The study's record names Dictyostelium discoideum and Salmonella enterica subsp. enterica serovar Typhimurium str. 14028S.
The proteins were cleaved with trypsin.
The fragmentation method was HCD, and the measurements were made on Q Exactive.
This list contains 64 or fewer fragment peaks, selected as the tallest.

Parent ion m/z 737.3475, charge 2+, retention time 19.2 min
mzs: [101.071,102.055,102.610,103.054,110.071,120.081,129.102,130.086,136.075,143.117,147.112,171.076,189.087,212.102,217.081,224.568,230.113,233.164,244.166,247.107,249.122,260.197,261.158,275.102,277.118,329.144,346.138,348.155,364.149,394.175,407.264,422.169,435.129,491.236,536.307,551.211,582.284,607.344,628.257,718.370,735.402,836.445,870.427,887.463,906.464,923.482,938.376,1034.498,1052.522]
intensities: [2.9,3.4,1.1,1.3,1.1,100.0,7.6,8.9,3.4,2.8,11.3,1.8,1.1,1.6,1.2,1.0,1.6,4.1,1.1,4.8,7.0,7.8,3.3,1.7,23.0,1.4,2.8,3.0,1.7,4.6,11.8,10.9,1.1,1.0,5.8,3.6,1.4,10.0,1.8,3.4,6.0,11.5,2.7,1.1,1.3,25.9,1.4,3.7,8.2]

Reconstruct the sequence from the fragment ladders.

The precursor ion at m/z 737.3475 carries charge 2+, so its neutral mass is 1472.680 Da.

The y ladder begins at 19.018 (water plus a proton) and is read from the C-terminus:
y1 147.112: +128.094 = K
y2 260.197: +113.085 = L/I
y3 407.264: +147.067 = F
y4 536.307: +129.043 = E
y5 607.344: +71.037 = A
y6 735.402: +128.058 = Q
y7 836.445: +101.043 = T
y8 923.482: +87.037 = S
y9 1052.522: +129.040 = E
The gap from the last y ion to the whole peptide (MH+) is 421.17, which corresponds to a gap, not read here

b series from the N-terminal end, starting value H+ (1.007):
b(n) 275.102: +274.095 = a gap, not read here
b(n) 422.169: +147.067 = F
b(n) 551.211: +129.042 = E

Sequence with mass gaps: [274.095]FESTQAEFLK. L = Leu or Ile.

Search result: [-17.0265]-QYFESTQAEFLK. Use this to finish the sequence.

Gap 274.095 -> [-17.0265]-QY (274.095)
The whole peptide comes to 1472.682 Da, against 1472.680 measured.

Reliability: very high
Explained peaks:
147.112 → y1 +K
260.197 → y2 +L
407.264 → y3 +F
536.307 → y4 +E
607.344 → y5 +A
735.402 → y6 +Q
836.445 → y7 +T
923.482 → y8 +S
1052.522 → y9 +E
275.102 → b2 +[-17.0265]-QY
422.169 → b3 +F
551.211 → b4 +E
129.102 → y1-H2O
130.086 → y1-NH3
718.370 → y6-NH3
247.107 → a2
394.175 → a3
171.076 → internal ST-H2O
189.087 → internal ST
212.102 → internal TQ-H2O
217.081 → internal ES
230.113 → internal TQ
233.164 → internal FL-CO
249.122 → internal FE-CO
261.158 → internal FL
277.118 → internal FE
329.144 → internal QAE
346.138 → internal FES-H2O
348.155 → internal AEF
364.149 → internal FES
101.071 → immonium Q
102.055 → immonium E
120.081 → immonium F
136.075 → immonium Y